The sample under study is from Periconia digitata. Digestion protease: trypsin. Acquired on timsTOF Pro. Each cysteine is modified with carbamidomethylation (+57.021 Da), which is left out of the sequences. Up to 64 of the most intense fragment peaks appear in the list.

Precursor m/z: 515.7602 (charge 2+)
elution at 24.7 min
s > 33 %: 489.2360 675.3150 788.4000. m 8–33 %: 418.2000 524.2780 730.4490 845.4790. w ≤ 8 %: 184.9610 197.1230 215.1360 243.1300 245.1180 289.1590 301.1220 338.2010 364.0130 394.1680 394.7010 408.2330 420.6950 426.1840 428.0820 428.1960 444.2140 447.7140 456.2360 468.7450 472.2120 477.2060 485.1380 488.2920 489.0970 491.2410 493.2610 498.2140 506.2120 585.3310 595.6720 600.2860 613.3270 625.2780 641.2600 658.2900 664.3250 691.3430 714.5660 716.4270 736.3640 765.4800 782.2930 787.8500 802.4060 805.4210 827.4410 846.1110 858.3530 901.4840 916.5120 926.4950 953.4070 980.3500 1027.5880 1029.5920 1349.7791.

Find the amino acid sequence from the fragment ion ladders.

In neutral form, the 2+ precursor at m/z 515.7602 has a mass of 1029.506 Da.

y ladder as read from the C-terminus, with water plus a proton (19.018) as the base:
y ion 289.1590: +270.1412 = a gap that could be N + R
y ion 418.2000: +129.0410 = E
y ion 489.2360: +71.0360 = A
y ion 675.3150: +186.0790 = W
y ion 788.4000: +113.0850 = L/I
y ion 901.4840: +113.0840 = L/I
Going from the last y ion to the whole peptide (MH+): 129.03 = E

Beginning at a proton (1.007), read the b ions from the N-terminus:
b2 243.1300: +242.1227 = a gap that could be E + L/I, or K + N
b ion 613.3270: +370.1970 = an open gap

So far the sequence reads ELLWAE[gap 270.1412], with masses in place of the unread parts. L stands for leucine or isoleucine, which have the same mass.

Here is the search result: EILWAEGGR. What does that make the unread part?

GGR weighs 270.144, for the gap of 270.1412.
Whole peptide: calculated 1029.524 Da, measured 1029.506.

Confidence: firm
Ions assigned: a2 = 215.1360, b2 = 243.1300, y5²⁺ = 245.1180, y3 = 289.1590, b3-H2O = 338.2010, y7²⁺ = 394.7010, y4 = 418.2000, y5-NH3 = 472.2120, y5 = 489.2360, b4-H2O = 524.2780, a5 = 585.3310, b5 = 613.3270, y6-NH3 = 658.2900, y6 = 675.3150, y7 = 788.4000, y8 = 901.4840